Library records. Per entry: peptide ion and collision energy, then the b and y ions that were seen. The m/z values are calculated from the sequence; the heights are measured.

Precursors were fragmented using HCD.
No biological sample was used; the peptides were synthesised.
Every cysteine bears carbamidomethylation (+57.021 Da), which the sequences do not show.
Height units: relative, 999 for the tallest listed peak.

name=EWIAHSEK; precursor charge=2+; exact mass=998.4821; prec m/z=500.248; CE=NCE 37
m/z (Th),norm. int.,Ion
147.1128,387,y1
250.6268,87,y4^2+
276.1554,42,y2
286.1454,83,y5^2+
316.1292,209,b2
342.6874,84,y6^2+
363.1874,803,y3
429.2133,37,b3
500.2463,584,y4
500.2504,584,b4
571.2834,999,y5
637.3093,40,b5
684.3675,695,y6
724.3413,147,b6
870.4468,36,y7

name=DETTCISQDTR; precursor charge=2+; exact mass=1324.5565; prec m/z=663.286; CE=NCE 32
m/z (Th),norm. int.,Ion
175.1190,145,y1
245.0768,627,b2
276.1666,788,y2
346.1245,170,b3
391.1936,198,y3
440.2031,70,y7^2+
519.2521,263,y4
541.2507,40,y9^2+
606.2842,999,y5
719.3682,714,y6
879.3989,819,y7
980.4466,528,y8
1081.4943,364,y9

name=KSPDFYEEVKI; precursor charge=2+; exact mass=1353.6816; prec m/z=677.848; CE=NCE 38
m/z (Th),norm. int.,Ion
132.1019,61,y1
216.1343,276,b2
260.1969,999,y2
313.1870,10,b3
359.2653,184,y3
428.2140,81,b4
434.1978,7,b7^2+
488.3079,69,y4
570.2846,26,y9^2+
575.2824,65,b5
617.3505,80,y5
738.3457,59,b6
780.4138,64,y6
867.3883,81,b7
927.4822,74,y7
996.4309,99,b8
1042.5092,57,y8
1095.4993,40,b9
1139.5619,82,y9
1226.5940,20,y10

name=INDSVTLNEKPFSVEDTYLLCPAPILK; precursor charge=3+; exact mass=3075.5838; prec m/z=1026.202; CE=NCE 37
m/z (Th),norm. int.,Ion
147.1128,113,y1
187.1441,80,y3^2+
228.1343,270,b2
260.1969,376,y2
343.1612,196,b3
373.2809,43,y3
399.7307,22,y7^2+
430.1932,82,b4
470.3337,999,y4
529.2617,19,b5
541.3708,102,y5
606.3170,18,b11^2+
630.3093,40,b6
638.4236,693,y6
798.4542,390,y7
911.5383,225,y8
986.4789,23,b9
1024.6223,177,y9
1187.6857,51,y10
1288.7334,43,y11
1403.7603,21,y12
1532.8029,30,y13

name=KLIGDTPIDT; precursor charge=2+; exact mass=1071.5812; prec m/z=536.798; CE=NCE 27
m/z (Th),norm. int.,Ion
120.0655,368,y1
235.0925,664,y2
242.1863,50,b2
314.6869,7,b6^2+
348.1765,10,y3
355.2704,157,b3
363.2133,91,b7^2+
412.2918,16,b4
419.7553,16,b8^2+
445.2293,157,y4
477.2687,48,b9^2+
527.3188,173,b5
546.2770,65,y5
628.3665,498,b6
718.3254,19,y7
725.4192,77,b7
831.4094,31,y8
838.5033,999,b8
944.4935,3,y9
953.5302,490,b9

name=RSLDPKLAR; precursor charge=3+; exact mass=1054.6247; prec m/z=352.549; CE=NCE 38
m/z (Th),norm. int.,Ion
175.1190,999,y1
246.1561,380,y2
349.2032,30,b6^2+
359.2401,939,y3
697.3992,13,b6

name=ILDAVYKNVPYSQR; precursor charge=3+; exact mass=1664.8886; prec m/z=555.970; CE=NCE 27
m/z (Th),norm. int.,Ion
175.1190,5,y1
227.1754,176,b2
325.6665,222,y5^2+
342.2024,61,b3
390.2096,50,y3
402.2367,5,b7^2+
413.2395,26,b4
459.2582,33,b8^2+
496.2696,44,y8^2+
508.7924,9,b9^2+
512.3079,28,b5
553.2729,81,y4
577.8013,104,y9^2+
627.3355,71,y10^2+
650.3256,743,y5
662.8541,149,y11^2+
675.3712,31,b6
720.3675,999,y12^2+
749.3940,45,y6
776.9095,321,y13^2+
803.4662,26,b7
863.4370,129,y7
917.5091,157,b8
991.5320,47,y8
1016.5775,60,b9
1154.5953,31,y9

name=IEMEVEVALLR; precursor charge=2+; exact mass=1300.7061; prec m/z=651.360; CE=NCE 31
m/z (Th),norm. int.,Ion
175.1190,225,y1
243.1339,915,b2
288.2030,79,y2
374.1744,127,b3
401.2871,52,y3
472.3242,230,y4
503.2170,119,b4
530.2970,36,y9^2+
571.3926,305,y5
700.4352,857,y6
799.5036,999,y7
928.5462,545,y8
1059.5867,743,y9
1188.6293,218,y10

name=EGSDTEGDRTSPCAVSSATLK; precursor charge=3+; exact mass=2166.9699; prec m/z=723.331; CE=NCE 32
m/z (Th),norm. int.,Ion
147.1128,244,y1
187.0713,143,b2
260.1969,205,y2
274.1034,95,b3
361.2445,184,y3
389.1303,59,b4
432.2816,105,y4
517.2710,625,y10^2+
519.3137,160,y5
606.3457,728,y6
689.3614,160,y13^2+
705.4141,383,y7
746.8749,39,y14^2+
775.3856,999,y15^2+
776.4512,462,y8
839.9069,607,y16^2+
890.4307,579,y17^2+
936.4819,216,y9
947.9442,225,y18^2+
991.4602,182,y19^2+
1019.9709,114,y20^2+
1033.5347,365,y10
1135.4498,166,b11

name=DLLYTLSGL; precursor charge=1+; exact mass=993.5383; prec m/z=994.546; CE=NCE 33
m/z (Th),norm. int.,Ion
132.1019,53,y1
189.1234,69,y2
229.1183,755,b2
276.1554,203,y3
342.2024,999,b3
389.2395,70,y4
490.2871,49,y5
505.2657,105,b4
606.3134,139,b5
719.3974,33,b6

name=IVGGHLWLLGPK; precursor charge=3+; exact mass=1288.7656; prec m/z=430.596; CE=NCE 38
m/z (Th),norm. int.,Ion
147.1128,176,y1
213.1598,75,b2
244.1656,627,y2
301.1870,999,y3
414.2711,507,y4
464.2616,111,b5
482.2924,278,y8^2+
510.8031,54,y9^2+
527.3552,284,y5
539.3138,191,y10^2+
588.8480,39,y11^2+
713.4344,567,y6
763.4250,71,b7
826.5186,461,y7
1077.6204,33,y10